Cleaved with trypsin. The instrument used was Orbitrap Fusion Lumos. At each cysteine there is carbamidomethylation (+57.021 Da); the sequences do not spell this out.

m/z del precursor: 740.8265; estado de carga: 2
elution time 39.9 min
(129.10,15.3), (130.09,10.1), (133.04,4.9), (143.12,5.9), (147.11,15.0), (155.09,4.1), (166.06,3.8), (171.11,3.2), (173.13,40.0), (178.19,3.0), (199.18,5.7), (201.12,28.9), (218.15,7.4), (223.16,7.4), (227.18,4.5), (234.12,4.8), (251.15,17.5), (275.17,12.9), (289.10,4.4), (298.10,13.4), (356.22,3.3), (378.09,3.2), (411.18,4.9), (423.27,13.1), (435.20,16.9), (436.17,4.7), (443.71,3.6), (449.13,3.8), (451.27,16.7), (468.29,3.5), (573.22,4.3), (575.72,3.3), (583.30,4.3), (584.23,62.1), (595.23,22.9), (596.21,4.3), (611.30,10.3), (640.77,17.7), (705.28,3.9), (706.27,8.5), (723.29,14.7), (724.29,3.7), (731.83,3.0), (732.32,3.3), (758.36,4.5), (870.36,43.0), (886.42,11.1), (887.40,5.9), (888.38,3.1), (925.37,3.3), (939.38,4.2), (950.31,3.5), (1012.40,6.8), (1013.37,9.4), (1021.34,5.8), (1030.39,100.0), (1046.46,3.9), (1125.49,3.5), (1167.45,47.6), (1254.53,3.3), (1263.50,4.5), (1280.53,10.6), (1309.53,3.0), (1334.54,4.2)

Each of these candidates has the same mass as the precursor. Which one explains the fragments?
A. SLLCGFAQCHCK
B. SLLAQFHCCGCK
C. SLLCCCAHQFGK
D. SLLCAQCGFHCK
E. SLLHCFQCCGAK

Best fit: E
Matched b and y ions stand at 7 for A, 7 for B, 7 for C, 7 for D and 21 for E.

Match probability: 99%
Interpreted peaks:
- 147.11: y1+
- 218.15: y2+
- 275.17: y3+
- 435.20: y4+
- 595.23: y5+
- 723.29: y6+
- 870.36: y7+
- 1030.39: y8+
- 1167.45: y9+
- 584.23: y9++
- 1280.53: y10+
- 640.77: y10++
- 201.12: b2+
- 451.27: b4+
- 611.30: b5+
- 758.36: b6+
- 886.42: b7+
- 443.71: b7++
- 1046.46: b8+
- 1263.50: b10+
- 1334.54: b11+
- 129.10: y1-H2O+
- 130.09: y1-NH3+
- 706.27: y6-NH3+
- 1013.37: y8-NH3+
- 173.13: a2+
- 423.27: a4+
- 583.30: a5+
- 731.83: prec-H2O++
- 199.18: int(LL-CO)
- 223.16: int(LH-CO)
- 227.18: int(LL)
- 251.15: int(LH)
- 289.10: int(QC)
- 298.10: int(HC)
- 378.09: int(CCG)
- 411.18: int(LHC)
- 436.17: int(CFQ)
- 449.13: int(QCC)
- 573.22: int(HCFQ)
- 133.04: imm(C(cam))